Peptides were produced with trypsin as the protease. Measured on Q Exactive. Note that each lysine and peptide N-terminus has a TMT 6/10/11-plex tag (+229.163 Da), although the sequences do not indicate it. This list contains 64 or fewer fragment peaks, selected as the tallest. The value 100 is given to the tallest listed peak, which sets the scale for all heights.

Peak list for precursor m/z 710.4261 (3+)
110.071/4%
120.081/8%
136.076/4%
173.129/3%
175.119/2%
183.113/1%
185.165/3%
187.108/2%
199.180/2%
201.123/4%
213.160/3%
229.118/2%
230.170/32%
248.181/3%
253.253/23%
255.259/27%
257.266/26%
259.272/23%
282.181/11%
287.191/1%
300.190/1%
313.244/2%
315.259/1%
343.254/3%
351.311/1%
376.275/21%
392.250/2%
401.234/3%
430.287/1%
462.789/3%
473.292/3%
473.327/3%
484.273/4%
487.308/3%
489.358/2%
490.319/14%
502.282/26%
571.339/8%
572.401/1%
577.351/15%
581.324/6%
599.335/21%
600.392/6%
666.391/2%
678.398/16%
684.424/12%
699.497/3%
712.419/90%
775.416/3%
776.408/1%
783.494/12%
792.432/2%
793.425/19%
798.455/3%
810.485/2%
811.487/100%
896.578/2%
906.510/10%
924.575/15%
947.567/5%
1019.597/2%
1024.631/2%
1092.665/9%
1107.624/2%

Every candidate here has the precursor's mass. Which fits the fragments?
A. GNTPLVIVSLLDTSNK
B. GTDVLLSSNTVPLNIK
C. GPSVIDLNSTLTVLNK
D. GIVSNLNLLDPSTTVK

The answer is A.

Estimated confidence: 99%
Assigned peaks:
173.13: internal-SL-CO
183.11: internal-SL-H2O
185.17: internal-LV-CO
187.11: internal-VS
201.12: internal-SL
213.16: internal-LV
229.12: internal-LD
230.17: intact tag
282.18: internal-IVS-H2O
287.19: b1
300.19: internal-IVS
376.28: y1
401.23: b2
473.29: y2-NH3
484.27: b3-H2O
490.32: y2
502.28: b3
571.34: a4
577.35: y3
581.32: b4-H2O
599.34: b4
678.40: y4
684.42: a5
712.42: b5
775.42: y5-H2O
783.49: a6
793.43: y5
811.49: b6
896.58: a7
906.51: y6
924.58: b7
1019.60: y7
1092.67: b9-H2O